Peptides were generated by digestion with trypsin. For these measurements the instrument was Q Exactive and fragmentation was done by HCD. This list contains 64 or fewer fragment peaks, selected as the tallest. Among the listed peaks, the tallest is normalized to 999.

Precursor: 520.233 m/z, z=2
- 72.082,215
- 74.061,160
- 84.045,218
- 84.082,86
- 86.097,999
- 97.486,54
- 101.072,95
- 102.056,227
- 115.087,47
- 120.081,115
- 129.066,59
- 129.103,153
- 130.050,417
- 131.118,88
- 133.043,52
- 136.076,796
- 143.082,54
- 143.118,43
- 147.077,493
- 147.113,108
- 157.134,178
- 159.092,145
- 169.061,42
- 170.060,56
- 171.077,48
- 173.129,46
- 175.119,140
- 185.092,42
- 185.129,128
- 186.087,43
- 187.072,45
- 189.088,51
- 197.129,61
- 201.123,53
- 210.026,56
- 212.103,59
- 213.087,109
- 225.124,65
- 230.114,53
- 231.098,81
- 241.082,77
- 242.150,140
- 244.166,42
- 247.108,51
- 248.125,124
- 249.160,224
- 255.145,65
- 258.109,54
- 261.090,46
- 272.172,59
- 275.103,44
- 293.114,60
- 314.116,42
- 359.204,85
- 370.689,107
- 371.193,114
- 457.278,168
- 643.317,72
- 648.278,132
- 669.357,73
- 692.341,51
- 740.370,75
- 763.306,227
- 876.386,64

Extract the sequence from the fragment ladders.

The precursor ion (m/z 520.233, charge 2+) has a neutral mass of 1038.451 Da.

The y series goes from the C-terminus, and its starting value is water plus a proton (19.018):
y1 175.119: +156.101 = R
y2 272.172: +97.053 = P
y3 359.204: +87.032 = S
y5 648.278: +289.074 = a mass that would fit C(+57.02) + E
y6 763.306: +115.028 = D
y7 876.386: +113.080 = L/I
Step from the last y ion to MH+: 163.07 = Y

Result: YLD[289.074 Da]SPR, incomplete where a mass is shown. L = Leu or Ile.

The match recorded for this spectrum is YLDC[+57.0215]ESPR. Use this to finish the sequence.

C[+57.0215]E accounts for the 289.074 gap (calc. 289.073).
The whole peptide comes to 1038.444 Da, against 1038.451 measured.

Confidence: 99%
Fragment matches:
E-H2O immonium 84.045
L/I immonium 86.097
E immonium 102.056
C(cam) immonium 133.043
Y immonium 136.076
y1 175.119
a2 249.160
y2-NH3 255.145
y2 272.172
y3 359.204
y5 648.278
y6 763.306
y7 876.386